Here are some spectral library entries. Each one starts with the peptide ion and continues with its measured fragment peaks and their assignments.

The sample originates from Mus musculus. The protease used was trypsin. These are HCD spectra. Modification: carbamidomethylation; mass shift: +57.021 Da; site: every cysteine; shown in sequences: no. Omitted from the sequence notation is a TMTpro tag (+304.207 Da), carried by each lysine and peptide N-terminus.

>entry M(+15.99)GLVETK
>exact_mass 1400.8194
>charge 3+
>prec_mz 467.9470
120.081 (51)
150.128 (31)
158.093 (31)
173.129 (40)
175.119 (234)
183.113 (26)
185.092 (40)
201.123 (65)
207.643 (42)
209.140 (25)
210.160 (194)
213.087 (33)
221.640 (62)
223.155 (57)
226.628 (43)
229.119 (44)
230.170 (44)
232.111 (46)
232.177 (25)
233.180 (34)
237.135 (45)
251.150 (79)
253.121 (36)
255.139 (32)
270.156 (374)
272.136 (70)
274.122 (28)
276.688 (32) = y2²⁺
289.162 (199)
297.684 (99)
302.685 (31)
305.215 (97) = whole tag
312.693 (108)
319.690 (74)
321.699 (102)
323.198 (32)
337.196 (38)
376.252 (84)
385.220 (41)
388.288 (35)
399.706 (100)
402.246 (533)
414.279 (28)
442.274 (175)
445.274 (39) = b2-CH4SO
451.320 (422) = y1
452.250 (51) = b1
456.248 (122)
486.766 (29)
490.278 (41)
491.279 (999)
493.294 (32)
500.765 (49)
509.272 (364) = b2
513.761 (30)
522.278 (74)
530.362 (26)
539.305 (922)
541.341 (30)
548.301 (43)
548.337 (24)
552.368 (215) = y2
558.358 (71) = b3-CH4SO
561.299 (150)
566.346 (29)
576.369 (59)
580.363 (28)
582.315 (39)
594.360 (58) = a3
604.363 (546)
620.816 (41)
621.351 (26)
622.355 (324) = b3
623.320 (49)
635.370 (54)
638.373 (468)
642.390 (28)
645.390 (26)
653.379 (39)
657.423 (34) = b4-CH4SO
660.367 (120)
663.399 (86) = y3-H2O
673.384 (213)
681.410 (172) = y3
721.423 (94) = b4
736.398 (80)
759.436 (64)
762.466 (28) = y4-H2O
764.394 (438)
772.454 (49)
780.477 (45) = y4
781.375 (38)
798.404 (392)
835.467 (64)
850.466 (37) = b5
860.484 (63)
863.463 (208)
911.487 (98)
1026.514 (174)
1097.551 (66)
Match confidence: secure

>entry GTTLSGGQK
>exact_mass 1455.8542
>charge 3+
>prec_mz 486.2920
138.092 (12)
141.066 (32)
152.035 (19)
159.077 (135)
169.061 (55)
173.129 (34) = internal LS-CO
183.113 (38) = internal LS-H2O
186.088 (88) = internal GQ
194.648 (19)
198.088 (20)
201.124 (35) = internal LS
215.114 (12)
216.098 (62)
226.164 (38) = y1²⁺
230.171 (39)
232.177 (14)
233.125 (61)
233.181 (21)
243.109 (55) = internal GGQ
259.667 (20)
273.665 (47)
281.189 (142)
281.680 (210) = y2-NH3²⁺
282.670 (13)
284.161 (16)
290.194 (62) = y2²⁺
301.186 (27)
301.678 (34)
305.215 (84) = whole tag
309.202 (25)
310.191 (81) = y3-NH3²⁺
318.704 (26) = y3²⁺
323.199 (49)
338.210 (14)
338.702 (33) = y4-NH3²⁺
343.694 (11)
344.157 (46)
347.215 (14) = y4²⁺
359.725 (21)
364.718 (38)
373.723 (114)
380.221 (17)
382.728 (88)
388.237 (36)
388.289 (77)
389.226 (14)
392.247 (75)
393.228 (18)
397.739 (46)
402.234 (59)
430.745 (19)
435.290 (17) = a2
439.258 (13)
439.750 (14)
445.274 (19) = b2-H2O
450.318 (39)
451.320 (999) = y1
463.285 (182) = b2
474.614 (14)
477.319 (30)
480.290 (13) = p-H2O³⁺
520.307 (61)
536.338 (48) = a3
545.317 (16)
546.322 (357) = b3-H2O
561.373 (17) = y2-H2O
562.353 (169) = y2-NH3
563.330 (26)
564.332 (869) = b3
564.407 (19)
579.380 (176) = y2
591.380 (12)
617.396 (13)
619.375 (104) = y3-NH3
635.406 (121)
636.402 (273) = y3
645.391 (149)
662.398 (24)
663.400 (635)
676.397 (77) = y4-NH3
692.421 (18)
693.423 (430) = y4
704.391 (11)
720.422 (34)
720.462 (11)
736.455 (19) = a5
746.438 (43) = b5-H2O
764.449 (245) = b5
776.461 (14)
777.444 (33)
794.471 (171)
803.460 (32) = b6-H2O
821.471 (92) = b6
860.482 (11) = b7-H2O
878.493 (91) = b7
Match confidence: secure

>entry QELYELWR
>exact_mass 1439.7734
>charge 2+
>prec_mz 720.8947
120.081 (178)
136.076 (137) = Imm-Y
142.184 (25)
142.295 (37)
158.093 (34) = y1-NH3
159.092 (133) = Imm-W
173.129 (25)
175.119 (204) = y1
184.108 (27)
185.092 (23)
187.108 (22)
212.103 (71)
213.087 (109)
217.134 (61)
226.119 (126)
230.170 (54)
232.177 (28)
233.180 (60)
245.128 (26)
254.114 (36)
263.106 (55)
265.118 (20)
293.114 (23)
305.215 (67) = whole tag
312.156 (58)
327.145 (33)
344.172 (60) = y2-NH3
361.198 (23) = y2
362.720 (21)
376.288 (20)
385.150 (37)
388.288 (28)
404.284 (63)
418.299 (25)
424.183 (26)
433.275 (46) = b1
441.692 (23)
451.320 (311)
457.257 (20) = y3-NH3
474.283 (101) = y3
481.796 (22)
517.367 (84)
538.353 (154)
551.353 (22)
552.367 (20)
562.315 (71) = b2
568.294 (41)
588.262 (31)
588.762 (33)
614.384 (409)
624.838 (51)
630.452 (90)
651.436 (115)
668.361 (23)
675.400 (95) = b3
713.451 (34)
723.432 (38)
725.416 (37)
742.442 (26)
746.883 (25)
750.505 (43)
758.510 (43)
766.388 (34) = y5
769.296 (30)
787.303 (25)
796.904 (20)
814.500 (21)
823.343 (20)
831.419 (40)
838.465 (67) = b4
853.511 (30)
865.534 (22)
871.522 (45)
879.472 (94) = y6
882.927 (42)
883.428 (55)
933.948 (20)
939.507 (20) = a5
947.452 (50)
962.585 (46)
967.506 (210) = b5
978.488 (34)
987.580 (166)
1008.512 (73) = y7
1029.450 (23)
1080.590 (132) = b6
1136.572 (24)
1198.673 (38)
1208.600 (47)
1262.620 (95)
1265.626 (22)
1266.649 (22)
1268.629 (26)
1278.649 (25)
1279.645 (578)
1280.645 (999)
1283.653 (193)
1285.662 (143)
1308.644 (45)
1309.644 (71)
Match confidence: secure

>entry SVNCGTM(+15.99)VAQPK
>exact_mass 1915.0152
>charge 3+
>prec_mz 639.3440
143.118 (16) = internal VA-CO
155.118 (15)
167.082 (20)
171.113 (17) = internal VA
181.097 (12)
183.077 (14)
200.103 (24) = internal AQ
209.092 (21)
214.053 (11)
219.116 (51) = internal M(+15.99)V-CO
230.170 (17)
231.080 (21) = internal TM(+15.99)-H2O
233.180 (12)
247.111 (36) = internal M(+15.99)V
249.090 (18) = internal TM(+15.99)
274.690 (108) = y2²⁺
288.102 (11)
299.172 (11) = internal VAQ
301.097 (66)
303.183 (17)
305.214 (28) = whole tag
311.696 (32)
318.148 (21) = internal M(+15.99)VA
329.714 (41)
337.694 (32)
357.199 (10)
357.690 (14)
366.204 (51)
383.198 (49)
388.288 (26)
392.247 (44) = b1
399.210 (19)
411.709 (21)
439.230 (21)
439.722 (13)
440.220 (31)
444.223 (17)
444.715 (70)
448.132 (14)
448.236 (19)
451.321 (150) = y1
452.727 (16)
453.228 (279)
462.233 (95)
472.236 (10)
480.749 (67)
491.316 (74) = b2
494.746 (11)
513.738 (17)
518.233 (26)
526.244 (16)
526.746 (285)
530.284 (24)
535.751 (54)
539.288 (33)
547.371 (53)
548.373 (999) = y2
562.282 (24)
574.807 (20)
576.280 (26)
585.285 (23)
588.805 (25)
604.353 (12)
605.359 (194) = b3
611.798 (16)
652.834 (10)
658.422 (77) = y3-H2O
659.405 (142) = y3-NH3
676.432 (60) = y3
712.433 (42)
730.443 (18) = y4-NH3
737.394 (21) = a4
747.469 (140) = y4
765.390 (91) = b4
822.410 (118) = b5
829.511 (11) = y5-NH3
839.437 (15)
846.538 (36) = y5
879.429 (34)
888.421 (12)
895.464 (21) = a6
904.449 (11)
905.448 (191) = b6-H2O
922.454 (10)
923.459 (151) = b6
1006.495 (28) = b7-CH4SO
1052.484 (18) = b7-H2O
1070.494 (120) = b7
1105.563 (17) = b8-CH4SO
1169.562 (35) = b8
1176.601 (21) = b9-CH4SO
1240.600 (48) = b9
1368.660 (17) = b10
Match confidence: secure

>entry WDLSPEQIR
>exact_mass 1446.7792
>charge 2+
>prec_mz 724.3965
142.963 (26)
143.074 (38)
143.185 (15)
143.297 (11)
143.408 (14)
143.631 (13)
143.742 (10)
156.113 (15)
157.163 (27)
158.092 (42) = y1-NH3
159.092 (23) = Imm-W
175.119 (213) = y1
179.170 (14)
197.128 (11)
199.108 (23) = internal PE-CO
214.155 (14)
227.103 (52) = internal PE
230.170 (63)
232.177 (34)
233.180 (43)
244.130 (29)
271.177 (32) = y2-NH3
288.203 (28) = y2
305.214 (53) = whole tag
314.135 (10) = internal SPE
355.161 (106) = internal PEQ
381.225 (22)
382.208 (12)
399.236 (26) = y3-NH3
416.262 (133) = y3
442.193 (16) = internal SPEQ
451.321 (30)
463.300 (52) = a1
468.246 (28) = internal PEQI
491.295 (106) = b1
582.324 (12)
606.321 (335) = b2
608.303 (24)
625.330 (85) = y5-NH3
642.357 (114) = y5
691.411 (14) = a3
703.387 (26)
709.392 (23)
712.362 (18) = y6-NH3
715.393 (60) = p-H2O²⁺
715.885 (22) = p-NH3²⁺
719.405 (103) = b3
729.388 (108) = y6
778.444 (22) = a4
788.426 (43) = b4-H2O
806.437 (292) = b4
812.462 (13)
816.467 (11)
824.459 (11) = y7-H2O
825.449 (15) = y7-NH3
842.473 (720) = y7
940.472 (23) = y8-NH3
957.500 (219) = y8
1004.537 (25) = a6
1012.589 (12)
1032.532 (123) = b6
1132.597 (17) = a7
1143.579 (83)
1160.591 (95) = b7
1197.593 (14)
1214.617 (10)
1215.615 (76)
1218.626 (78)
1257.641 (17)
1263.655 (12)
1268.634 (23)
1269.629 (116)
1272.634 (52)
1273.655 (48)
1275.646 (43)
1285.656 (136)
1286.653 (641)
1287.653 (999)
1290.663 (398)
1292.671 (347)
1314.650 (15)
1315.651 (42)
1316.653 (56)
1320.661 (19)
Match confidence: secure